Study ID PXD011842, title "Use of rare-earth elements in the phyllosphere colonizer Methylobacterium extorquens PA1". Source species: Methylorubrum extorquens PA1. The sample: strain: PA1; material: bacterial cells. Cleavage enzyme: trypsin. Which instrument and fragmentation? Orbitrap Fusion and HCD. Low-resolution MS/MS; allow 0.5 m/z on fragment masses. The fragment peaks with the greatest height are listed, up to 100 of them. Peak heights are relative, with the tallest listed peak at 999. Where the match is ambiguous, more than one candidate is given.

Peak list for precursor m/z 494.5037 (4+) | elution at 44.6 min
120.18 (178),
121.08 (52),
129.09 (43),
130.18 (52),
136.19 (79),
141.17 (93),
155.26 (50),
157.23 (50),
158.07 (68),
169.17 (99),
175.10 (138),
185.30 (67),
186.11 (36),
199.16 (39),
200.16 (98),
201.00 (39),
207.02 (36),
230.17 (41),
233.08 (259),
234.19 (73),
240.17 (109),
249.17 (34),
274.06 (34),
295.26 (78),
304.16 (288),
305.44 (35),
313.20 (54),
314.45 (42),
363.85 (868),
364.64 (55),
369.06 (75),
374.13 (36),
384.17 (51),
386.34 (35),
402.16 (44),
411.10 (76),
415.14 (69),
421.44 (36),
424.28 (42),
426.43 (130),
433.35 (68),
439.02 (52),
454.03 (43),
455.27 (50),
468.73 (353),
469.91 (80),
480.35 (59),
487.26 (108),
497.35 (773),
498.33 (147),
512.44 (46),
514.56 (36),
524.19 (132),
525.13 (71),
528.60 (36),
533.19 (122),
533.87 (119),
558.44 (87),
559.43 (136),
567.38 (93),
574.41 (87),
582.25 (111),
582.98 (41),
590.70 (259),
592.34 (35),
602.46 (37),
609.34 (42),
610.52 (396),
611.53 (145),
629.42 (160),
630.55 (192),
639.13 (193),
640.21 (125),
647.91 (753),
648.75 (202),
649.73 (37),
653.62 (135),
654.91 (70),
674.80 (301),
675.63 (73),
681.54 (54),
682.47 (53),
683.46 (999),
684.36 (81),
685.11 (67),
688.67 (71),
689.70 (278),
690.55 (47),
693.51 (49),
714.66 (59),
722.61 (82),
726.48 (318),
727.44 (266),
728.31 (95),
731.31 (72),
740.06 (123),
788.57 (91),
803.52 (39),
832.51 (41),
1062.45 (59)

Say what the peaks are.
y1 +R = 175.10 | y2 +E = 304.16 | y3 +E = 433.35 | y7++ = 468.73 | y8++ +E = 533.19 | y9++ +D = 590.70 | y10++ +N = 647.91 | y11++ +A = 683.46 | y12++ +I = 740.06 | b2 +KA = 200.16 | b3 +L = 313.20 | b5 +LA = 497.35 | b6 +I = 610.52 | b7 +A = 681.54 | y1-NH3 = 158.07 | y8-H2O++ = 524.19 | b3-H2O = 295.26 | b5-NH3 = 480.35 | b4 or y10-H2O+++ = 426.43 | b5 M+1 = 498.33 | b6 M+1 = 611.53

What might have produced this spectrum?
* KALLAIANDESREMEER (99%)

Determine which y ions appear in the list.
y1, y2, y3, y7, y8, y9, y10, y11 and y12.

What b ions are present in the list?
b2, b3, b5, b6 and b7.

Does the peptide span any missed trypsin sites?
Yes, 2; the enzyme did not cut after K1 and R12.

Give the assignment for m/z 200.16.
At m/z 200.16: b2, corresponding to the first 2 residues (KA), charge 1+.